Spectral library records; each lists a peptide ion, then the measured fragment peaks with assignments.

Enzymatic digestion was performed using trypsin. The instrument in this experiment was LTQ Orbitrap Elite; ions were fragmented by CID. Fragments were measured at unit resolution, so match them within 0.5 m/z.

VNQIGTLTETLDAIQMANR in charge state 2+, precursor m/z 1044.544
    360.24 7 y3
    491.20 16 y4
    579.38 5
    601.36 10 y5-18
    602.39 8
    619.32 67 y5
    620.32 9 y5 M+1
    674.53 6
    691.39 7
    692.45 7
    708.55 12 b7-18
    709.42 8
    726.45 6 b7
    727.41 5
    732.43 29 y6
    791.51 6
    792.48 7
    803.43 51 y7
    804.46 10 y7 M+1
    806.40 6
    808.55 7
    810.55 7 b8-17
    827.53 7 b8
    865.15 11 y16-18(2+)
    881.45 6
    893.26 7
    894.42 5
    901.75 5
    918.49 69 y8
    919.55 12 y8 M+1
    920.66 12
    921.63 11
    922.64 7
    928.86 7
    929.52 6
    938.47 14 b9-18 or y17(2+)
    939.62 8
    944.68 5
    956.53 9 b9
    957.71 5 b9 M+1
    974.72 7
    977.64 5
    991.25 11
    992.00 6
    999.61 6
    1000.44 5
    1004.75 5
    1007.65 6
    1008.78 19
    1009.47 44
    1013.23 14
    1014.22 11
    1084.73 9
    1130.83 7
    1132.64 66 y10
    1133.70 12 y10 M+1
    1134.63 6
    1135.74 8
    1152.62 14 b11-18
    1153.72 6
    1170.72 11 b11
    1171.79 6 b11 M+1
    1189.20 6
    1227.72 5
    1243.74 7 y11-18
    1250.75 5
    1252.89 8
    1258.89 5
    1259.73 6
    1261.64 49 y11
    1262.63 13 y11 M+1
    1285.05 5
    1285.75 9 b12
    1294.32 5
    1326.43 6
    1338.77 9 b13-18
    1344.83 6 y12-18
    1356.83 11 b13
    1357.77 5 b13 M+1
    1362.73 100 y12
    1363.67 27 y12 M+1
    1422.35 7
    1434.92 6
    1451.81 21 b14-18
    1452.84 11
    1457.64 9
    1469.92 29 b14
    1470.79 11 b14 M+1
    1475.75 25 y13
    1576.88 12 y14
    1597.95 10 b15
    1615.97 14
    1616.90 8
    1633.93 50 y15
    1635.01 15 y15 M+1
    1712.04 6 b16-17
    1728.97 12 b16
    1747.06 11 y16
    1799.99 6 b17
    1801.05 5 b17 M+1
Chance of being right: 0.99

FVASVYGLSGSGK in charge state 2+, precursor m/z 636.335
    219.16 15 a2
    247.10 19 b2
    316.24 4
    318.20 6 b3
    347.19 5
    348.17 5 y4
    387.16 7 b4-18
    390.30 4
    405.30 8 b4
    415.28 13
    417.35 4
    435.28 15 y5
    443.26 6
    458.35 4
    461.28 9
    476.37 7 a5
    479.38 4
    485.41 4
    486.26 22 b5-18
    504.30 14 b5
    505.24 4 b5 M+1
    511.41 5
    512.54 5
    513.36 8 y11(2+)
    514.35 4
    515.36 4
    519.52 5
    522.63 7
    523.29 6
    530.01 5
    534.52 4
    536.29 4
    542.48 5
    546.41 5
    547.41 4
    548.43 9 y6
    549.40 4 y6 M+1
    553.05 4
    561.52 8
    562.47 4
    564.31 4
    568.69 4
    569.68 4
    570.69 4
    571.97 4
    574.64 4
    577.58 5
    578.54 16
    579.40 5
    582.94 8
    585.80 4
    591.44 7
    595.56 5
    596.50 7
    600.32 7
    601.15 11
    601.99 4
    603.13 4
    604.03 6
    605.33 48 y7
    606.31 6 y7 M+1
    608.50 4
    609.53 7
    649.23 12
    667.49 6
    673.73 4
    711.32 4
    725.58 4
    729.20 6
    748.36 5
    750.49 5 y8-18
    753.67 4
    757.47 4
    768.41 100 y8
    769.43 8 y8 M+1
    774.64 4
    782.00 4
    793.53 4
    794.50 5
    796.55 4
    809.48 12 a8
    810.46 16
    811.52 10
    816.02 4
    819.49 6 b8-18
    856.65 4
    867.38 15 y9
    868.44 7 y9 M+1
    906.55 4 b9-18
    909.53 5
    910.51 6
    911.51 6
    912.57 4
    924.58 5 b9
    954.52 22 y10
    1007.64 6 y11-18
    1025.56 63 y11
    1026.49 9 y11 M+1
    1054.60 5
    1124.72 5
Chance of being right: 0.99

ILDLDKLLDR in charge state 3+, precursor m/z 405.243
    175.11 1 y1
    199.15 8 a2
    227.18 5 b2
    290.15 1 y2
    322.79 1
    342.27 1
    380.32 2 y6(2+)
    436.87 5 y7(2+)
    485.44 3 y8-18(2+)
    494.42 100 y8(2+)
    495.30 2
    516.39 1
    541.95 1
    550.98 41 y9(2+)
    551.85 1
Chance of being right: 0.99

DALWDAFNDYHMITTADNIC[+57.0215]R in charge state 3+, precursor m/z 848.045
    562.42 13 y4
    666.21 8
    667.19 11
    675.18 10 b11(2+)
    677.43 21 y5
    698.50 8
    708.56 12
    731.40 9
    736.75 12
    738.91 10
    740.25 9
    742.56 8
    747.68 11
    748.55 39 y6
    749.52 9 y6 M+1
    760.39 8
    768.29 8
    773.29 8
    774.29 17
    775.16 8
    776.32 13
    777.32 10
    780.61 11
    782.83 17
    785.32 9
    786.43 20
    787.51 15
    789.58 11
    791.68 9
    792.97 11
    795.56 12
    796.76 13
    798.82 10
    801.26 10
    802.40 15
    803.40 9
    804.53 11
    807.88 20
    809.18 9
    811.77 14
    812.99 24
    813.77 9
    815.62 11
    816.73 14
    817.74 24
    818.62 13
    819.45 13 b7
    820.54 10
    862.77 16 y14(2+)
    863.56 9
    889.09 11
    898.21 8 b15(2+)
    915.65 8 b8-18
    918.68 8
    924.75 18
    925.83 8
    933.68 16
    936.14 27 y15(2+)
    937.18 20
    949.88 9
    950.54 33 y8
    951.56 19 y8 M+1
    962.90 8
    963.73 11
    967.98 11
    971.76 37 y16(2+)
    972.52 20
    973.62 15
    982.55 8
    991.19 11 b17(2+)
    995.48 9
    1001.31 8
    1007.86 9
    1008.84 9
    1012.40 9
    1020.69 16
    1029.25 100 y17(2+)
    1030.07 35
    1037.67 9
    1047.94 10
    1048.79 11
    1054.11 9
    1058.11 11
    1060.23 13
    1061.44 9
    1063.62 15 y9
    1085.57 8
    1088.75 23
    1097.85 10
    1104.43 17
    1105.33 20
    1112.86 8
    1113.91 16
    1122.31 83 y18(2+)
    1123.23 23
    1156.37 9
    1178.89 8 y19(2+)
    1180.85 15
    1184.84 37 b20(2+)
    1185.66 16
Chance of being right: 0.99

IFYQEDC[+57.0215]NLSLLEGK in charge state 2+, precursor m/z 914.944
    292.12 9
    315.20 13 y3-18
    333.23 20 y3
    421.33 7
    424.16 5 b3
    441.38 6
    446.28 32 y4
    447.31 8 y4 M+1
    519.32 6
    552.35 6 b4
    559.38 21 y5
    560.40 8 y5 M+1
    646.46 66 y6
    647.44 25 y6 M+1
    653.50 7 a5
    681.40 11 b5
    694.45 15
    703.48 9 y12(2+)
    743.56 7
    759.50 21 y7
    760.57 8 y7 M+1
    767.64 18
    768.53 9
    776.14 25
    777.08 18
    785.08 100 y13(2+)
    786.00 24
    793.20 6
    796.47 14 b6
    797.46 6 b6 M+1
    804.95 5
    842.30 5
    843.22 6
    848.36 7
    849.65 7
    858.38 7 y14(2+)
    859.08 8
    863.11 13
    864.19 8
    872.35 5
    873.63 21 y8
    874.55 17
    875.66 8
    876.66 6
    880.54 17
    882.18 6
    883.71 13
    884.67 9
    885.59 7
    888.40 5
    973.48 7
    1003.64 6
    1033.61 32 y9
    1034.66 19 y9 M+1
    1035.60 10
    1043.68 5
    1070.52 11 b8
    1071.58 6 b8 M+1
    1148.63 71 y10
    1149.62 47 y10 M+1
    1150.59 15
    1151.81 5
    1152.86 6
    1166.58 11 b9-17
    1167.52 8 b9-17 M+1
    1180.55 6
    1183.55 26 b9
    1184.57 16 b9 M+1
    1185.62 8
    1236.68 6
    1252.75 6
    1253.67 10 b10-17
    1260.72 14
    1270.68 7 b10
    1271.66 8
    1277.69 63 y11
    1278.69 41 y11 M+1
    1279.71 19
    1348.72 6
    1365.63 15 b11-18
    1366.70 19 b11-17
    1367.77 8 b11-17 M+1
    1383.63 14 b11
    1384.75 9 b11 M+1
    1388.79 9
    1389.82 6
    1405.71 26 y12
    1406.86 16 y12 M+1
    1407.80 8
    1479.88 9
    1496.79 20 b12
    1497.80 11 b12 M+1
    1498.86 7
    1568.88 15 y13
    1569.93 12 y13 M+1
    1570.89 6
    1608.96 8
    1625.91 25 b13
    1626.85 12 b13 M+1
    1627.80 11
Chance of being right: 0.99

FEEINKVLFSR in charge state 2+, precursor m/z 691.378
    249.04 23 a2
    277.08 22 b2
    406.16 31 b3
    409.19 25 y3
    488.92 15 y8(2+)
    491.20 10 a4
    519.29 13 b4
    520.27 13
    522.27 85 y4
    523.29 22 y4 M+1
    535.61 10
    544.44 47 y9-18(2+)
    553.43 73 y9(2+)
    558.29 10
    561.50 12
    566.59 12
    569.97 16
    570.97 11
    575.54 21
    576.43 13
    577.47 9
    578.38 13
    580.48 16
    581.41 9
    583.43 11
    584.27 28
    589.43 14
    592.25 13
    595.43 17
    599.44 11
    602.36 10
    603.49 21
    604.45 26
    605.44 12
    608.64 14
    609.29 10
    614.35 9
    615.48 15
    616.39 16
    617.64 28
    618.35 16
    621.35 100 y5
    622.40 23 y5 M+1
    623.51 17
    624.51 12
    625.51 10
    630.41 10
    631.40 13
    633.36 12 b5
    634.32 12
    637.31 17
    638.36 15
    639.32 11
    644.35 11
    645.40 17
    646.45 12
    647.37 15
    650.50 14
    651.52 19
    652.40 12
    654.52 10
    655.52 24
    656.33 15
    658.56 12
    659.54 24
    660.56 23
    662.23 17
    663.37 22
    664.48 23
    720.29 22
    749.43 40 y6
    750.39 14 y6 M+1
    808.38 12
    809.43 12
    842.50 16
    843.52 13
    846.46 12 y7-17
    847.47 10
    860.45 23 b7
    861.53 11 b7 M+1
    863.49 93 y7
    864.52 38 y7 M+1
    867.36 13
    877.62 13
    895.42 14
    896.46 28
    897.44 19
    898.40 12
    913.46 11
    963.53 12
    964.54 11
    973.48 9 b8
    976.57 33 y8
    977.53 16 y8 M+1
    1043.51 15
    1044.42 14
    1105.68 29 y9
    1106.60 11 y9 M+1
    1207.60 10 b10
    1208.56 14
Chance of being right: 0.99